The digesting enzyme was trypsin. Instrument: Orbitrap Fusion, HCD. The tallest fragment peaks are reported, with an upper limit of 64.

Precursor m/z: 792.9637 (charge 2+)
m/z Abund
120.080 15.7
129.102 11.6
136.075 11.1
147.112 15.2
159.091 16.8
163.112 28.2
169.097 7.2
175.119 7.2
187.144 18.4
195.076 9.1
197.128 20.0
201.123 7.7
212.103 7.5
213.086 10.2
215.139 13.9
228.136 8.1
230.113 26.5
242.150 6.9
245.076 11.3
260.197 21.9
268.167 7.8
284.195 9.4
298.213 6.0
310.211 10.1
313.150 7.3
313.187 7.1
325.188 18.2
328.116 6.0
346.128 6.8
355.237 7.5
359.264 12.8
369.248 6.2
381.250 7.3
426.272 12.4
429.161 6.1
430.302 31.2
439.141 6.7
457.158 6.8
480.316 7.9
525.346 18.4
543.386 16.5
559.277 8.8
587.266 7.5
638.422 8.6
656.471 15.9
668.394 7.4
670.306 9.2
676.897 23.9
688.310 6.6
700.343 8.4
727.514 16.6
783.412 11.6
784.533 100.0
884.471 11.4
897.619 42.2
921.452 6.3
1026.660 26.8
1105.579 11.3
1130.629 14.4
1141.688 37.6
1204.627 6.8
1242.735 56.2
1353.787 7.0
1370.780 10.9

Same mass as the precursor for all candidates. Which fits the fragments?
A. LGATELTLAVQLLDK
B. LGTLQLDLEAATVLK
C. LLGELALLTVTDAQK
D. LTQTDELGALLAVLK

Choice D (LTQTDELGALLAVLK).

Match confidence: firm, 99%
Annotation: y8 784.533, y12 1242.735, y9 897.619, y11 1141.688, y4 430.302, y10 1026.660, TQ internal 230.113, y13-H2O^2 676.897, y2 260.197, b2-H2O 197.128, a2 187.144, b3-H2O 325.188, y7 727.514, y5 543.386, y6 656.471, y1 147.112, b2 215.139, y3 359.264, y1-H2O 129.102, DE internal 245.076, y13 1370.780, LAV internal 284.195, b6-H2O 670.306, b5 559.277, LGAL internal 355.237, TQ-H2O internal 212.103, y13-NH3 1353.787, LGA internal 242.150, b6 688.310, ALLA internal 369.248, ALL internal 298.213